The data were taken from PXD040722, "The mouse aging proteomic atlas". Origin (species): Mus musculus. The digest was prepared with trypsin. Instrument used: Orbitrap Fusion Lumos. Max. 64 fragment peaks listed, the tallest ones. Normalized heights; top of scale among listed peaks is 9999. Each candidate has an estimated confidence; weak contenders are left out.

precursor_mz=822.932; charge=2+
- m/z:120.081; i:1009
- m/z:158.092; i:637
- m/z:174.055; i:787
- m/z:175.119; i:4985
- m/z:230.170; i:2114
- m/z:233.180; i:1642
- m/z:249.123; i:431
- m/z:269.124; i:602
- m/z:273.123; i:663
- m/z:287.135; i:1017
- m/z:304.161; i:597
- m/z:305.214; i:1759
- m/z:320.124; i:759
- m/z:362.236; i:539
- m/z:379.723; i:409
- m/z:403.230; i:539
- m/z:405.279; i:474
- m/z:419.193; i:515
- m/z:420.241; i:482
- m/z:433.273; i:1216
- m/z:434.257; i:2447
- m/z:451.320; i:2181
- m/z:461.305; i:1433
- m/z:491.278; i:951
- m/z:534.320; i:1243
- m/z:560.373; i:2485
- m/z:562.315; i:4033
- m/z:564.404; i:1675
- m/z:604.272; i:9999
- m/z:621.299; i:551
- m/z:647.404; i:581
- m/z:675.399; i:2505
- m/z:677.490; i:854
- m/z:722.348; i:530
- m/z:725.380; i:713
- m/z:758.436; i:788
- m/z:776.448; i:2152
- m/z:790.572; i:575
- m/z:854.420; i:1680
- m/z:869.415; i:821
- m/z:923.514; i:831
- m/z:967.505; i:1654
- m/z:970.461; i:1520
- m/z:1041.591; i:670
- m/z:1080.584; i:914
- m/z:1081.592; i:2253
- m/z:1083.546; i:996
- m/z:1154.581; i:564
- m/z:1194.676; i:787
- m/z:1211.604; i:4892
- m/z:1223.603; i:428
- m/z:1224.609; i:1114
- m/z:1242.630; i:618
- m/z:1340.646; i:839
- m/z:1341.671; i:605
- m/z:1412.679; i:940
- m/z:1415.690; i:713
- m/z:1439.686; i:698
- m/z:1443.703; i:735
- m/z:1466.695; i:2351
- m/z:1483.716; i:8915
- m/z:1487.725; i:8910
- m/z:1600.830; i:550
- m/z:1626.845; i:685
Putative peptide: [+304.2071]-EGAITFTW[+31.9898]VER [90%]
Calculated monoisotopic mass: 1643.8480 Da | Protein's organism: Mus musculus | Stretches of unproven order: none
Annotated peaks: F immonium 120.081, y(1)-NH3 158.092, y(1) 175.119, internal TF 249.123, y(2)-NH3 287.135, y(2) 304.161, cleaved tag 305.214, internal TW[+31.9898] 320.124, y(3) 403.230, internal TW[+31.9898]V 419.193, b(1) 434.257, b(2) 491.278, a(3) 534.320, b(3) 562.315, y(4)-NH3 604.272, y(4) 621.299, a(4) 647.404, b(4) 675.399, y(5) 722.348, b(5)-H2O 758.436, b(5) 776.448, y(6) 869.415, b(6) 923.514, y(7) 970.461, y(8) 1083.546, y(9) 1154.581, y(10) 1211.604, b(8) 1242.630